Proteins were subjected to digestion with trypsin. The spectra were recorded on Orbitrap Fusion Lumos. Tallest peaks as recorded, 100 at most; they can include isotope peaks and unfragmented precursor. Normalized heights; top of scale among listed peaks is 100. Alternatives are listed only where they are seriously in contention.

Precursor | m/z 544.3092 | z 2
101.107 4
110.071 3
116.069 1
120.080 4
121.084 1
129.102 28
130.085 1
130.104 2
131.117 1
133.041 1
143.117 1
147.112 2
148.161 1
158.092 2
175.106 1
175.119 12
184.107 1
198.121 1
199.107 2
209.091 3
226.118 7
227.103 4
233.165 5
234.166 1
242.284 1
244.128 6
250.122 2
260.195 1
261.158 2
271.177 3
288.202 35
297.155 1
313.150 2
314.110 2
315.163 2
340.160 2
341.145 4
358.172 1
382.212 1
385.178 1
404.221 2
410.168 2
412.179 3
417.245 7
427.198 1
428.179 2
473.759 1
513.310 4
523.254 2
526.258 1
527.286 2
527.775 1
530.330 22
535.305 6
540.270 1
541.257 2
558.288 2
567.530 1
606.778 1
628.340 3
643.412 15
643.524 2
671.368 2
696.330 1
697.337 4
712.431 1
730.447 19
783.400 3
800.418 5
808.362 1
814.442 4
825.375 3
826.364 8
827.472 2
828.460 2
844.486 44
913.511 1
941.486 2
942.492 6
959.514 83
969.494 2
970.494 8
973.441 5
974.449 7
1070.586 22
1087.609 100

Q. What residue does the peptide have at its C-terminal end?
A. Arginine, i.e. R.

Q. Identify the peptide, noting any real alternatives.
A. KDNSILEIR (0.99)

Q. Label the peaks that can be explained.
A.
y1: 175.12
y2: 288.20
y3: 417.25
y4: 530.33
y5: 643.41
y6: 730.45
y7: 844.49
y8: 959.51
b2: 244.13
b3: 358.17
b5: 558.29
b6: 671.37
b7: 800.42
y1-17: 158.09
y2-17: 271.18
y6-18: 712.43
y8-17: 942.49
b2-18: 226.12
b2-17: 227.10
b3-18: 340.16
b3-17: 341.15
b4-17: 428.18
b5-17: 541.26
a1: 101.11
precursor-18^2: 535.31
precursor: 1087.61
int NSI-18: 297.16
int NSI: 315.16

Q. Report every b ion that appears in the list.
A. b2, b3, b5, b6 and b7.

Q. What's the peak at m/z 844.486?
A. That's y7 at m/z 844.486, in other words the last 7 residues (NSILEIR), charge 1+.

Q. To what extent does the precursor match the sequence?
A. Error +0.5 ppm vs. calculated m/z 544.3089.

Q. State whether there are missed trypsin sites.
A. The number of missed sites is 1: after K1.